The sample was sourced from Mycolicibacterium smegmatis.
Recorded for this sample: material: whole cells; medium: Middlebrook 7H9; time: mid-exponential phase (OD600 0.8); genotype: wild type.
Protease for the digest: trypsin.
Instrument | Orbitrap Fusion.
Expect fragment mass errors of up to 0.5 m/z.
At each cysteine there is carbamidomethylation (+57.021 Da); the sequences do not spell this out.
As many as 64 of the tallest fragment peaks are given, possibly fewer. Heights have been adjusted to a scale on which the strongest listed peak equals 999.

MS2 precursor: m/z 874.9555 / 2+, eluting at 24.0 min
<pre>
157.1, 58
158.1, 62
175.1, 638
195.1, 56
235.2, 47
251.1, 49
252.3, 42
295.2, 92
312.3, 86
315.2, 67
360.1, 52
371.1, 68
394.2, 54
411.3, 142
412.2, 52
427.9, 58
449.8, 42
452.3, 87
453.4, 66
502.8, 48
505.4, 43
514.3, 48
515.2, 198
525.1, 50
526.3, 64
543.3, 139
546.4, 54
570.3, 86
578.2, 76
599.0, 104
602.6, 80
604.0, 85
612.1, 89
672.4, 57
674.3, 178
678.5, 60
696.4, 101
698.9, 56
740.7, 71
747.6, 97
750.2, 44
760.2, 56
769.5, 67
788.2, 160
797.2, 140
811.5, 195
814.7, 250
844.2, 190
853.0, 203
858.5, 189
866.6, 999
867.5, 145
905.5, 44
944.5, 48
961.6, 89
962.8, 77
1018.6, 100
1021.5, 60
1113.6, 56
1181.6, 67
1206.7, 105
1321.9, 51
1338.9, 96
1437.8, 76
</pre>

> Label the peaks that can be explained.
175.1 = y(1) +R; 312.3 = y(2) +H; 411.3 = y(3) +V; 696.4 = y(6) +GVE; 961.6 = y(9) +PPA; 1018.6 = y(10) +G; 1206.7 = y(12) +TS; 604.0 = y(12)^2; 747.6 = y(15)^2 +TGE; 797.2 = y(16)^2 +V; 543.3 = b(5); 1338.9 = b(14); 1437.8 = b(15) +V; 157.1 = y(1)-18; 158.1 = y(1)-17; 295.2 = y(2)-17; 394.2 = y(3)-17; 678.5 = y(6)-18; 944.5 = y(9)-17; 525.1 = b(5)-18; 526.3 = b(5)-17; 1321.9 = b(14)-17; 515.2 = a(5); 1181.6 = a(13); 412.2 = y(3) 13C

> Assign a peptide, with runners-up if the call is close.
RVTGETSGPPAGVEVHR - almost certain, 99%

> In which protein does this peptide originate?
Acetyltransferase, GNAT family (MSMEI_0973, I7FF19), residues 129 to 145.

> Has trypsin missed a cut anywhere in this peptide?
Yes; the enzyme missed 1, after R1.